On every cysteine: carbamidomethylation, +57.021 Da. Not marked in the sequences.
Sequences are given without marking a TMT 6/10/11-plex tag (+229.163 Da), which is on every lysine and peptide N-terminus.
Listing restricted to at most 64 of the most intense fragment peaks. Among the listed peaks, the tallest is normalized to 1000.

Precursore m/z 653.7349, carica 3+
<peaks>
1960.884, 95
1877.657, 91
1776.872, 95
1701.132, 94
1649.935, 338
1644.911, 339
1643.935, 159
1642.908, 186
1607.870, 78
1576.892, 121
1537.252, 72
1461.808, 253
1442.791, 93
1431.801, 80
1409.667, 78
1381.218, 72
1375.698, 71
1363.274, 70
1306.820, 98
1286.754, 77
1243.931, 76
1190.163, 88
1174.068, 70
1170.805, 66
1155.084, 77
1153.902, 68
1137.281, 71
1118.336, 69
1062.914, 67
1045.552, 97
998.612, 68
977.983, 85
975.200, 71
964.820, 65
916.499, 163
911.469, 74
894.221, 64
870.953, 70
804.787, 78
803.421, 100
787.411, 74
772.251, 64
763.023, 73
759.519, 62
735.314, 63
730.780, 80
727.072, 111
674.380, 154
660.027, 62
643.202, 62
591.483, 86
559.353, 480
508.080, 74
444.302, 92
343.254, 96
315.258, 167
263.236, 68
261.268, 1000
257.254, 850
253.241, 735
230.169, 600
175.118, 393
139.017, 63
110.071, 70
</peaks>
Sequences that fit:
- ITLKELEDSLLAR (possible, 50%)
- ITIKELEDSLLAR (possible, 50%)
Observed mass: 1958.183 Da
Fragment annotation for the first candidate:
<peaks>
1960.884, 95 [?]
1877.657, 91 [?]
1776.872, 95 [?]
1701.132, 94 [?]
1649.935, 338 [?]
1644.911, 339 [?]
1643.935, 159 [?]
1642.908, 186 [?]
1607.870, 78 [?]
1576.892, 121 [?]
1537.252, 72 [?]
1461.808, 253 [?]
1442.791, 93 [?]
1431.801, 80 [?]
1409.667, 78 [?]
1381.218, 72 [?]
1375.698, 71 [?]
1363.274, 70 [?]
1306.820, 98 [?]
1286.754, 77 [?]
1243.931, 76 [?]
1190.163, 88 [?]
1174.068, 70 [?]
1170.805, 66 [?]
1155.084, 77 [?]
1153.902, 68 [?]
1137.281, 71 [?]
1118.336, 69 [?]
1062.914, 67 [?]
1045.552, 97 [y9]
998.612, 68 [?]
977.983, 85 [?]
975.200, 71 [?]
964.820, 65 [?]
916.499, 163 [y8]
911.469, 74 [?]
894.221, 64 [?]
870.953, 70 [?]
804.787, 78 [?]
803.421, 100 [y7]
787.411, 74 [?]
772.251, 64 [?]
763.023, 73 [?]
759.519, 62 [?]
735.314, 63 [?]
730.780, 80 [?]
727.072, 111 [?]
674.380, 154 [y6]
660.027, 62 [?]
643.202, 62 [?]
591.483, 86 [?]
559.353, 480 [y5]
508.080, 74 [?]
444.302, 92 [b2]
343.254, 96 [b1]
315.258, 167 [a1]
263.236, 68 [?]
261.268, 1000 [?]
257.254, 850 [?]
253.241, 735 [?]
230.169, 600 [cleaved tag]
175.118, 393 [y1]
139.017, 63 [?]
110.071, 70 [?]
</peaks>

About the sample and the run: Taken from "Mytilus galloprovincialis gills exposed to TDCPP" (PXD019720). The sample comes from Mytilus galloprovincialis. Sample conditions: run type: fraction series; material: gills; mixed conditions: control, solvent control (acetone) and TDCPP 10 µg/L at 7 and 28 days; extract: high pH reversed-phase peptide fraction; fraction: fraction 6. Proteolysis was carried out with trypsin. Mass spectrometer used: LTQ Orbitrap Elite.